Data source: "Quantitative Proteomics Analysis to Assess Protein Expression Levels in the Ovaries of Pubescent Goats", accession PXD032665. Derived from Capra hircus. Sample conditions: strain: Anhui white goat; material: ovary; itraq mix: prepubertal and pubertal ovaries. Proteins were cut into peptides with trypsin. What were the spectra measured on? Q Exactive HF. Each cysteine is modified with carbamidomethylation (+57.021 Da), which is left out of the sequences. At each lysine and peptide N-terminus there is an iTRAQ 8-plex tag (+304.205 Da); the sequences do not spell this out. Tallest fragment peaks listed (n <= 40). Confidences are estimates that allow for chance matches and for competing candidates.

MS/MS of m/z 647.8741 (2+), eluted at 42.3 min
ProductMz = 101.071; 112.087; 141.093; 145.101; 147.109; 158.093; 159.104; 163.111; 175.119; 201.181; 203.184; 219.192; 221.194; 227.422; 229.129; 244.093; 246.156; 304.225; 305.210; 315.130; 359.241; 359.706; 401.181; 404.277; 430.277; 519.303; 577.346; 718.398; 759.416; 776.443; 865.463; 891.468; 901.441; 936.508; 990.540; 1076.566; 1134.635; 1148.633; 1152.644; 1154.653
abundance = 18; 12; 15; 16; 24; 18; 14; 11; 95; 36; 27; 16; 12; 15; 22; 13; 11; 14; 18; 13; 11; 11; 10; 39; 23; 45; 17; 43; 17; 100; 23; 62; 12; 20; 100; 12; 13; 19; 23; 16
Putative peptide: VDQAFALAR - 0.99
Modified residues: only the fixed ones; Chemical formula: C51[13C]7H95N16[15N]O16; Monoisotopic mass: 1293.7348 Da; Mass error: -0.9 ppm; Matched intensity: 60%; Cleavages seen: 7 of 8; Order taken from the database: Q3-A4
Identified fragments:
- immonium Q, 101.071
- immonium R-NH3, 112.087
- y1-NH3, 158.093
- y1, 175.119
- y2-NH3, 229.129
- internal-DQ, 244.093
- y2, 246.156
- tag ion, 305.210
- internal-DQA, 315.130
- y3, 359.241
- b1, 404.277
- y4, 430.277
- b2, 519.303
- y5, 577.346
- b4, 718.398
- y7-NH3, 759.416
- y7, 776.443
- b5, 865.463
- y8, 891.468
- b6, 936.508